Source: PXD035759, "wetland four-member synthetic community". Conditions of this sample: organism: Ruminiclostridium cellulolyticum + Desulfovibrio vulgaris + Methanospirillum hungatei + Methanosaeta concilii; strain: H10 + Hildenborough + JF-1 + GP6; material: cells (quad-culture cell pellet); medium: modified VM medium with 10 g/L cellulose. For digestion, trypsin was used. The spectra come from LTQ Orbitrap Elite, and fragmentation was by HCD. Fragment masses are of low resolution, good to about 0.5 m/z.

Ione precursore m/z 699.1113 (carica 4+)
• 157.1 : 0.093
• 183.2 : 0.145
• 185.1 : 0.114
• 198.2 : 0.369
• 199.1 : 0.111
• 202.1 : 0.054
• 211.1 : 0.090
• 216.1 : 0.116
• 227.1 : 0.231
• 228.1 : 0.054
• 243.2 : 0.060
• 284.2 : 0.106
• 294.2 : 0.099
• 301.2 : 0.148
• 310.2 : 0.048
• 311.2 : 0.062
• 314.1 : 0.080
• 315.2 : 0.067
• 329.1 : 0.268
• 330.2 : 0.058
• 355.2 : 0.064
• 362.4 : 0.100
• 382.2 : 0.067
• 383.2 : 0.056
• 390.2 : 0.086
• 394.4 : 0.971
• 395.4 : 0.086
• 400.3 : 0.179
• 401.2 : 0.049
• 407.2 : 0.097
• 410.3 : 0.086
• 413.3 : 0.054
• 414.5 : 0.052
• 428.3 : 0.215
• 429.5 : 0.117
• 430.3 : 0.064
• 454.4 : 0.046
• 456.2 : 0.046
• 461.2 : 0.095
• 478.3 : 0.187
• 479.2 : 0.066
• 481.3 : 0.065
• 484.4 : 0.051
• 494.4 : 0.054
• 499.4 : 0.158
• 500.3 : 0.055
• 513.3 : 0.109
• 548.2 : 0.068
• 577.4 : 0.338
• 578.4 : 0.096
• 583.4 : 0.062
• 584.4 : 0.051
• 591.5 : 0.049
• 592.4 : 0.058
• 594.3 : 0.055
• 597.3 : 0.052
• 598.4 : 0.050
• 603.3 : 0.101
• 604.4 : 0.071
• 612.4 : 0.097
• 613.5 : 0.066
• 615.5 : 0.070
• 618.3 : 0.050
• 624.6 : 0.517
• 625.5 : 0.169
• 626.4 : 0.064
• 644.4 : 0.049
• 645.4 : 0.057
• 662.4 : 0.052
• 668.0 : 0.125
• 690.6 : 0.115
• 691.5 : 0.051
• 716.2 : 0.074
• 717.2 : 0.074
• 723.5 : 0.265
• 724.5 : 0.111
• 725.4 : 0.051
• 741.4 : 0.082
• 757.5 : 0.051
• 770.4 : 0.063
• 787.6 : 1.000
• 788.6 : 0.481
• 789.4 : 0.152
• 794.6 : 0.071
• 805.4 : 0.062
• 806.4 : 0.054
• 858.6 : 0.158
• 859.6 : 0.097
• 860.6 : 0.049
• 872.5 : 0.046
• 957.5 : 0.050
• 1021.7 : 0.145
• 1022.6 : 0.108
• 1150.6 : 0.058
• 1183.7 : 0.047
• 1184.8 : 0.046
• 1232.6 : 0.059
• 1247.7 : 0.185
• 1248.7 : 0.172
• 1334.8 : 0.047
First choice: GSALVALESTSTDINSPEYAPIVALM(ox)K
Match probability: 99%
PTMs: oxidation on M26; Mass error: +0.3 ppm; Backbone bonds with an ion: 18 of 26; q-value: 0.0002; Protein: Elongation factor Tu (tuf, B8I5N8); Taxon: Ruminiclostridium cellulolyticum; Order not shown by the fragments: G1-A3, S9-D13, I14-N15, M26-K27
Ions assigned: 198.2 b3-H2O, 216.1 b3, 294.2 y2, 301.2 a4, 311.2 b4-H2O, 329.1 b4, 390.2 y3-NH3, 394.4 y7(2+), 400.3 a5, 407.2 y3, 410.3 b5-H2O, 428.3 b5, 461.2 y4-NH3, 478.3 y4, 479.2 y4 isotope, 481.3 b6-H2O, 499.4 b6, 500.3 b6 isotope, 577.4 y5, 578.4 y5 isotope, 612.4 b7, 624.6 y11(2+), 668.0 y12(2+), 690.6 y6, 691.5 y6 isotope, 723.5 b8-H2O, 724.5 b8-H2O isotope, 741.4 b8, 787.6 y7, 788.6 y7 isotope, 858.6 y8, 859.6 y8 isotope, 1021.7 y9, 1022.6 y9 isotope, 1150.6 y10, 1183.7 y22(2+), 1232.6 b13, 1247.7 y11, 1248.7 y11 isotope, 1334.8 y12